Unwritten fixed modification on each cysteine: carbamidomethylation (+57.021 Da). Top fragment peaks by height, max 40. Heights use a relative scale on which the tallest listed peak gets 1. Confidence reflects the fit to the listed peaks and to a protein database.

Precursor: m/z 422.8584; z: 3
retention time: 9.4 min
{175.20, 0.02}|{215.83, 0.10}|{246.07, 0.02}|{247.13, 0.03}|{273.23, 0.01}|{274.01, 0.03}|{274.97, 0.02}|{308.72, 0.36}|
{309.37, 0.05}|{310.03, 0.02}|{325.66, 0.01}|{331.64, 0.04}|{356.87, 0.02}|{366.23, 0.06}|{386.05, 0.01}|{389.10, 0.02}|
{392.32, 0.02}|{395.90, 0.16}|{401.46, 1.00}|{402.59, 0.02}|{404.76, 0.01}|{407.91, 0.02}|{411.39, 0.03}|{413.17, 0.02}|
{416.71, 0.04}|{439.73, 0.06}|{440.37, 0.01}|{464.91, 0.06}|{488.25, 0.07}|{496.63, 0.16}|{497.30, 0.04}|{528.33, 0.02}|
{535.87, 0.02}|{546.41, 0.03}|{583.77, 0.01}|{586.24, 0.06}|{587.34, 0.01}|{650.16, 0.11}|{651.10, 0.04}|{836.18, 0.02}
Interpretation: (pyro)-QYNM(ox)DADRVR, probability 99%
Modifications: cyclisation to pyroglutamate on the N-terminus and oxidation on M4 | Chemical formula: C51H79N17O19S | Calculated mass: 1265.5459 Da | Precursor error: +5.9 ppm | Share of listed intensity explained: 30% | Bond coverage: 6 of 9 | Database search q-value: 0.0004 | Species: Trichococcus patagoniensis | Precursor neutral mass: 1265.553 Da | Order not fixed by the main ion series: Q1-Y2, A6-D7, V9-R10
Ion assignments: 274.01 (y2 +VR), 215.83 (y3^2+ +R), 308.72 (y5^2+ +AD), 366.23 (y6^2+ +D), 439.73 (y7^2+ +M(ox)), 496.63 (y8^2+ +N), 331.64 (y8^3+), 413.17 (y3-NH3), 247.13 (a2)

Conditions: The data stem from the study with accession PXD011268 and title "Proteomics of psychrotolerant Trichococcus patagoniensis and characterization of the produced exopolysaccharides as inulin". Sample organism: Trichococcus patagoniensis. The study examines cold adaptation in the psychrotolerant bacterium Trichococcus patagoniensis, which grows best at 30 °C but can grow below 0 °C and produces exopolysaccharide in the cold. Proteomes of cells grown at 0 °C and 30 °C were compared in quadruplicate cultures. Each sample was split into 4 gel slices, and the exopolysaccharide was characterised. Conditions of this sample: strain: DSM 18806T; material: cells; treatment: growth at 30 °C; extract: French press lysate, in-gel tryptic digest; fraction: gel slice b. Enzymatic digestion was performed using trypsin. Acquisition: CID on LTQ Orbitrap. Fragment tolerance: 0.5 m/z.